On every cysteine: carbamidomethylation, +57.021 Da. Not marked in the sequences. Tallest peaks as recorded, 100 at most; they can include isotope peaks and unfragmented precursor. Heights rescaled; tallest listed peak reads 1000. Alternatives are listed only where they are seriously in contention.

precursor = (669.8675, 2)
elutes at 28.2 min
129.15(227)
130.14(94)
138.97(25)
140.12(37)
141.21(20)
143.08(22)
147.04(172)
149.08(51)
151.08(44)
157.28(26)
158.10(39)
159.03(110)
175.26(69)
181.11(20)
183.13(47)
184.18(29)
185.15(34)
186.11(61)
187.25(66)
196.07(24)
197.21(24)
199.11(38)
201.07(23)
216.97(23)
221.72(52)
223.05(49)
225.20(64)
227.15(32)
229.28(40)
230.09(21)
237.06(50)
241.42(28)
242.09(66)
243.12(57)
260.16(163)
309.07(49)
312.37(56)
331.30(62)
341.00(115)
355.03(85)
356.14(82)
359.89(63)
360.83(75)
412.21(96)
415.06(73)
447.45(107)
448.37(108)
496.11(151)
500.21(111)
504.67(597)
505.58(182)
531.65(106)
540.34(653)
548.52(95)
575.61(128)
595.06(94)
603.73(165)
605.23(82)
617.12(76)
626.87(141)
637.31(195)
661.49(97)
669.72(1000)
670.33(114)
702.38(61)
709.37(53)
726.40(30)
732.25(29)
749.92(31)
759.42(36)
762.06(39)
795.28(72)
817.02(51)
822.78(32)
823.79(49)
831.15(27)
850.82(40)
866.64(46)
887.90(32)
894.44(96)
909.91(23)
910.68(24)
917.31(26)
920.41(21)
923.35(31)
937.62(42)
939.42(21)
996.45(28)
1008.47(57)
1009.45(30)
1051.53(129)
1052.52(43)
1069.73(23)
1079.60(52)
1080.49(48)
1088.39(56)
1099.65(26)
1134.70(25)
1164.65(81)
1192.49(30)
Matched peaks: 147.04 = y1 +K | 260.16 = y2 +L | 331.30 = y3 +A | 702.38 = y6 +WAN | 500.21 = b4 | 637.31 = b5 +H | 894.44 = b7 +WA | 1008.47 = b8 +N | 504.67 = b8(2+) | 1079.60 = b9 +A | 540.34 = b9(2+) | 1192.49 = b10 +L | 129.15 = y1-18 | 1051.53 = y9-18 or a9 | 159.03 = Imm-W | 1009.45 = b8 iso1
Putative IDs:
1. IRTEHWANALK [99%]
Formula: C60H95N19O16
Calculated mass: 1337.7204 Da
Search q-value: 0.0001
Observed mass: 1337.720 Da

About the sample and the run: Organism: Mycolicibacterium smegmatis. Recorded for this sample: material: whole cells; medium: Middlebrook 7H9; time: mid-exponential phase (OD600 0.8); genotype: nagA deletion mutant. Digested with trypsin. The spectra were recorded on Orbitrap Fusion. Fragment masses are of low resolution, good to about 0.5 m/z.